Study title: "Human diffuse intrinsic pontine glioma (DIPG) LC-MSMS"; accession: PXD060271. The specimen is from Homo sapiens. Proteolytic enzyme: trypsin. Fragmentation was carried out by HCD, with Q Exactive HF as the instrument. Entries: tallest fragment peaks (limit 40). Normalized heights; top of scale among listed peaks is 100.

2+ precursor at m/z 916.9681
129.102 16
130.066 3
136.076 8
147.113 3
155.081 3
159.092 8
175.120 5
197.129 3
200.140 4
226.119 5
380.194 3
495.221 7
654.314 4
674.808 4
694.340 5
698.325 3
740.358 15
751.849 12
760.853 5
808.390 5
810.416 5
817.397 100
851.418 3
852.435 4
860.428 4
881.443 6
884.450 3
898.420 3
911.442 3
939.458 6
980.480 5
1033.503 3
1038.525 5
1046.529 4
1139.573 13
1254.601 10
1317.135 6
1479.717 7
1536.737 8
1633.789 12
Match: AKPGPQDTVERPFYDL, 0.99
Elemental formula: C83H125N21O26 | Precursor mass error: +6.1 ppm | Share of listed intensity explained: 70% | Bond coverage: 11 of 15 | Taxon: Homo sapiens | Observed mass: 1831.922 Da | Stretches of unproven order: P5-Q6, P12-D15
Interpreted peaks: 817.397 [y14²⁺], 740.358 [y12²⁺], 1139.573 [y9], 1633.789 [y14], 1254.601 [y10], 1536.737 [y13], 136.076 [Y immonium], 1479.717 [y12], 495.221 [int(PGPQD)], 939.458 [y7], 881.443 [y15²⁺], 1038.525 [y8], 810.416 [y6], 808.390 [y14-H2O²⁺], 226.119 [int(PQ)], 654.314 [y5], 200.140 [b2], 851.418 [b15²⁺], 155.081 [int(PG)], 380.194 [int(PGPQ)]